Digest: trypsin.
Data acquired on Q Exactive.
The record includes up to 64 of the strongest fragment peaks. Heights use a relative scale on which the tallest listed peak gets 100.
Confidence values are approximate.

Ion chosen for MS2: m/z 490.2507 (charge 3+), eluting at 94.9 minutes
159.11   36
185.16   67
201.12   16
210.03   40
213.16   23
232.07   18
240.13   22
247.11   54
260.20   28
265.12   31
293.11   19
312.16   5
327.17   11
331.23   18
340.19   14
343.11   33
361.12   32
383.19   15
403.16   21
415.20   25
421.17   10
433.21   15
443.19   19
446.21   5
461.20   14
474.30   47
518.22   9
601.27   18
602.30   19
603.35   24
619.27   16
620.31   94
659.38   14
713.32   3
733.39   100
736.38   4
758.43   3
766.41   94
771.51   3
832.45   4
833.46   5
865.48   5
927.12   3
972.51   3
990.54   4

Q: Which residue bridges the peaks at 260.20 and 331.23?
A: With a residue mass of 71.04, alanine (A) matches the gap of 71.03.

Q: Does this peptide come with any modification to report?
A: Yes, namely carbamidomethylation on C10.

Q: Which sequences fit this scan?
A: EYSVGTVLEC(+57.02)AIK (secure, 99%)

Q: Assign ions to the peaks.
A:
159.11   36 [?]
185.16   67 [?]
201.12   16 [?]
210.03   40 [?]
213.16   23 [?]
232.07   18 [?]
240.13   22 [?]
247.11   54 [?]
260.20   28 [y2]
265.12   31 [a2]
293.11   19 [b2]
312.16   5 [?]
327.17   11 [?]
331.23   18 [y3]
340.19   14 [?]
343.11   33 [internal-EC(+57.02)A-H2O]
361.12   32 [internal-EC(+57.02)A]
383.19   15 [?]
403.16   21 [internal-LEC(+57.02)]
415.20   25 [?]
421.17   10 [?]
433.21   15 [?]
443.19   19 [?]
446.21   5 [?]
461.20   14 [b4-H2O]
474.30   47 [?]
518.22   9 [b5-H2O]
601.27   18 [?]
602.30   19 [y5-H2O]
603.35   24 [?]
619.27   16 [b6-H2O]
620.31   94 [y5]
659.38   14 [?]
713.32   3 [?]
733.39   100 [y6]
736.38   4 [?]
758.43   3 [?]
766.41   94 [?]
771.51   3 [?]
832.45   4 [?]
833.46   5 [?]
865.48   5 [?]
927.12   3 [?]
972.51   3 [y9-H2O]
990.54   4 [?]

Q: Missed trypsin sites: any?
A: No missed cleavages.

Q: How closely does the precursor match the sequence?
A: A theoretical m/z of 490.2499 puts the error at +1.6 ppm.

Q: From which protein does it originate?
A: Plasminogen (plg, A0A1S3S8H0), residues 39 to 51.